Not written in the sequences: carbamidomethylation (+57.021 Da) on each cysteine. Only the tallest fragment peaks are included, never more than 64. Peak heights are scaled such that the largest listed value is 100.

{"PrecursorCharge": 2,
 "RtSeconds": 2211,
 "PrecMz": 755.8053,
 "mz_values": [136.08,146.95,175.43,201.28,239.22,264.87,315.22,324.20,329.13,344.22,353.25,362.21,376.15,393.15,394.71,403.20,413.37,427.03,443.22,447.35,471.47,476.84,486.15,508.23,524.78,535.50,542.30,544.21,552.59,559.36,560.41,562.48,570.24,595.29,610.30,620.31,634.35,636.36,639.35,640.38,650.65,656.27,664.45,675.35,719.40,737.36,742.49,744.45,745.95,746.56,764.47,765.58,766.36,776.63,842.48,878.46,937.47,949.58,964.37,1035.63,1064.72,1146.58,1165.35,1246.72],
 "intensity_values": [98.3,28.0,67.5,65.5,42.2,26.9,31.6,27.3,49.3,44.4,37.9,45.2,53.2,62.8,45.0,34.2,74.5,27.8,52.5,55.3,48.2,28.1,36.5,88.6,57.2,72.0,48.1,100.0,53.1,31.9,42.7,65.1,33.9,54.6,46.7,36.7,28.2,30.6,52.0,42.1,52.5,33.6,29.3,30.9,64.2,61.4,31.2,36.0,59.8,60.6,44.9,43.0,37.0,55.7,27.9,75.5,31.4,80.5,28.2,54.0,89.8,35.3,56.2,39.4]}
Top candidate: (-17.03)-QAYTDANNDGTSDR
Match confidence: high, 99%
Elemental formula: C59H87N19O28 | Theoretical neutral mass: 1509.5968 Da | Error: -0.5 ppm | Bonds covered: 7 of 13 | Protein match: Outer membrane protein SlpA (slpA, Q9RRB6) | Organism: Deinococcus radiodurans | Observed mass: 1509.596 Da | Order not fixed by the main ion series: Q1-T4, G10-D13
Annotated peaks:
136.08 → immonium Y
1064.72 → y10
949.58 → y9
878.46 → y8
535.50 → y5
175.43 → y1
562.48 → b5
447.35 → b4
650.65 → y6
764.47 → y7

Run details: The digesting enzyme was trypsin. Tandem mass spectra were obtained by HCD. Expect fragment mass errors of up to 0.5 m/z.